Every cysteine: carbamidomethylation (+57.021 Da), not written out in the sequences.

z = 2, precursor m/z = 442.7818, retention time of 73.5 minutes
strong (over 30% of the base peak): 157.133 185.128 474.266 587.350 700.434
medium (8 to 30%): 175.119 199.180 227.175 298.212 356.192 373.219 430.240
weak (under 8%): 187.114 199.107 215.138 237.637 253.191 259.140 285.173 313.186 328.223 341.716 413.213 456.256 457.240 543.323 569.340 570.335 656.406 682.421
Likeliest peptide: ALIITPTR
P(correct): 0.99
Mods: none
Chemical formula: C40H73N11O11
Calculated mass: 883.5491 Da
Error: -0.1 ppm
Share of listed intensity explained: 94%
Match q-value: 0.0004
Source protein: ATP-dependent RNA helicase DeaD (NAMH_1555, B9L6F6)
Protein positions: 69-76
Order taken from the database: A1-L2, P6-T7
Explained peaks:
y_5 587.350
y_6 700.434
y_4 474.266
a_2 157.133
b_2 185.128
int. LI-28 199.180
y_3 373.219
b_3 298.212
y_3-17 356.192
int. LI 227.175
y_1 175.119
y_5-18 569.340
y_4-17 457.240
y_6-18^2 341.716
y_4-18 456.256
int. IT 215.138
y_5-18^2 285.173
int. TP 199.107
int. IIT 328.223
y_6-18 682.421
y_2-17 259.140
y_4^2 237.637

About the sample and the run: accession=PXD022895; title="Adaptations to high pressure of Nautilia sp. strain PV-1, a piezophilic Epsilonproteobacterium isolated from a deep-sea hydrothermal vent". This sample is of Nautilia sp. PV-1 origin. Digestion enzyme: trypsin. Mass spectrometer: Q Exactive HF.